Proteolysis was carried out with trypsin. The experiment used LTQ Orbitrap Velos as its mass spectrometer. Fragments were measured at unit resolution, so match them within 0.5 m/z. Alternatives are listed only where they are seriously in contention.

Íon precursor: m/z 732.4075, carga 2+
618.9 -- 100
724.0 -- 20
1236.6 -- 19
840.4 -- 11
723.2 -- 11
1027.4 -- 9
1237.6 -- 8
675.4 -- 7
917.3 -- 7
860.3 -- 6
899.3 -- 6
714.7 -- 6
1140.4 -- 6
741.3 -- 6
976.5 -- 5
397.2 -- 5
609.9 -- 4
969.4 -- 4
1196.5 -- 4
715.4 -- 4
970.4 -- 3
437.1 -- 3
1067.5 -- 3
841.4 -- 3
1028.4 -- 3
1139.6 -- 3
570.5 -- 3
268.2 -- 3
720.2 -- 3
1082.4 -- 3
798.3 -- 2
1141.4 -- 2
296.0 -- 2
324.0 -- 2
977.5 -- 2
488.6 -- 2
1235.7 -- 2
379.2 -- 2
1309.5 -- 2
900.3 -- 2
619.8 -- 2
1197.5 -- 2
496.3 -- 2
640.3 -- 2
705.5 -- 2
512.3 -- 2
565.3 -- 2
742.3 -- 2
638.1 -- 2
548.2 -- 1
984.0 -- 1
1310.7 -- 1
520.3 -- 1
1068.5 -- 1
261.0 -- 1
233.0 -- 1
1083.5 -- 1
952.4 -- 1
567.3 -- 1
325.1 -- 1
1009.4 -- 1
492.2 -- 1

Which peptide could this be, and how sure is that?
NLPYK(+8)VTQDELK(+8)
Conf.: 99%

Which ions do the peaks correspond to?
y(2) = 268.2, y(3)-H2O = 379.2, y(3) = 397.2, y(4) = 512.3, y(9)^2 = 570.5, y(10)^2 = 618.9, y(11)^2 = 675.4, y(6) = 741.3, y(6) M+1 = 742.3, y(7) = 840.4, y(7) M+1 = 841.4, b(8) = 952.4, y(8) = 976.5, y(8) M+1 = 977.5, b(9) = 1067.5, b(9) M+1 = 1068.5, y(9) = 1139.6, b(10) = 1196.5, b(10) M+1 = 1197.5, y(10) = 1236.6, y(10) M+1 = 1237.6

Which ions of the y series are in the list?
y2, y3, y4, y6, y7, y8, y9, y10 and y11.